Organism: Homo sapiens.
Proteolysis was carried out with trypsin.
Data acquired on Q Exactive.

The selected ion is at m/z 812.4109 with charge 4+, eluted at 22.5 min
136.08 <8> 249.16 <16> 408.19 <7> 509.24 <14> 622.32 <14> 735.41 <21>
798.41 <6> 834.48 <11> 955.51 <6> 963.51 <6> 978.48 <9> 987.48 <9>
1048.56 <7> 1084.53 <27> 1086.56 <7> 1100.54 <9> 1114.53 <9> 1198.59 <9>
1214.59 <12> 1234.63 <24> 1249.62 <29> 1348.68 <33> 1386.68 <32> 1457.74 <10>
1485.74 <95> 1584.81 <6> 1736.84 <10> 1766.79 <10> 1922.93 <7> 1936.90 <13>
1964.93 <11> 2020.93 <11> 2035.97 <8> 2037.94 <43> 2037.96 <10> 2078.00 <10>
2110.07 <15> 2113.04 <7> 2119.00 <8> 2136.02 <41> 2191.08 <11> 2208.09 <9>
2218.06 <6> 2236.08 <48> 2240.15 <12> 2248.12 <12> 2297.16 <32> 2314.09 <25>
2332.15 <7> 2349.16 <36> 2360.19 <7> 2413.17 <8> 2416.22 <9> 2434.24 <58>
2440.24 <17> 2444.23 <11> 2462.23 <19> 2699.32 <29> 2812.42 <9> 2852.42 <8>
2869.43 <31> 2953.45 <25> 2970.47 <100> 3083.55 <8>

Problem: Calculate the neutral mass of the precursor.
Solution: Taking the proton mass 1.00728 off the m/z and then multiplying by 4 gives 3245.614 Da.

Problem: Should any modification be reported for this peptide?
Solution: Yes, it is modified: carbamidomethylation on C28.

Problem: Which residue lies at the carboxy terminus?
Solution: Lysine [K].

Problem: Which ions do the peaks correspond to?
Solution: 408.19 (y3 +TC(+57.02)K), 509.24 (y4 +T), 622.32 (y5 +L), 735.41 (y6 +L), 834.48 (y7 +V), 1048.56 (y9 +DV), 1234.63 (y11 +GE), 1348.68 (y12 +N), 1485.74 (y13 +H), 1584.81 (y14 +V), 2440.24 (y21), 2699.32 (y24 +GSD), 2812.42 (y25 +I), 2869.43 (y26 +G), 2970.47 (y27 +T), 3083.55 (y28 +L), 1249.62 (b12), 2314.09 (b21), 2413.17 (b22 +V), 2852.42 (y26-NH3), 2953.45 (y27-NH3), 249.16 (a2), 136.08 (Y immonium)

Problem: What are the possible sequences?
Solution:
1. YLTGIGSDTRNALYHVHNGEDVVLLTTC(+57.02)K (prob. 0.99)